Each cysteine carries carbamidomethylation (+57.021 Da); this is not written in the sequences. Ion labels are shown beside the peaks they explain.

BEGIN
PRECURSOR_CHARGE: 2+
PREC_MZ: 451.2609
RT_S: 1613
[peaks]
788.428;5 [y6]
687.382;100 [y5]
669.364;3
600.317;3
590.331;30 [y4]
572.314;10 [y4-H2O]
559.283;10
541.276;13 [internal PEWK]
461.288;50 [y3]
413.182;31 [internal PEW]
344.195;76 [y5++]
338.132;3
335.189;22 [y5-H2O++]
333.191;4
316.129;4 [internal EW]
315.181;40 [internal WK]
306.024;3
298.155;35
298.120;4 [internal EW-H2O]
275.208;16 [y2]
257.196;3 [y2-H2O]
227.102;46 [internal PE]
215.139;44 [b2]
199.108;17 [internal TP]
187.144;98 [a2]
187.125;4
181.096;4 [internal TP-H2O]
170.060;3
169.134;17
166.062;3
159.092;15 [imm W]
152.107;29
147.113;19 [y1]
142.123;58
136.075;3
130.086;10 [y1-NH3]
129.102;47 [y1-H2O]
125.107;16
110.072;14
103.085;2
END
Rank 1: LTPEWKK
Confidence: 0.99
Other candidates: none
Precursor error: +0.4 ppm; Explained intensity: 77%; Cleavages seen: 6 of 6; Protein match: Protein disulfide-isomerase A6 (PDIA6, Q15084); Taxon: Homo sapiens; Neutral mass: 900.507 Da; Stretches of unproven order: none

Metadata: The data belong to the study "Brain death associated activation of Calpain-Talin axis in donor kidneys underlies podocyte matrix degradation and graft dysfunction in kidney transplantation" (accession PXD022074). The sample comes from Homo sapiens. Recorded for this sample: run type: fraction series; material: kidney cortex biopsy, pooled; fraction: gel slice 14. Enzyme used for proteolysis: trypsin. Mass spectrometer: Q Exactive HF.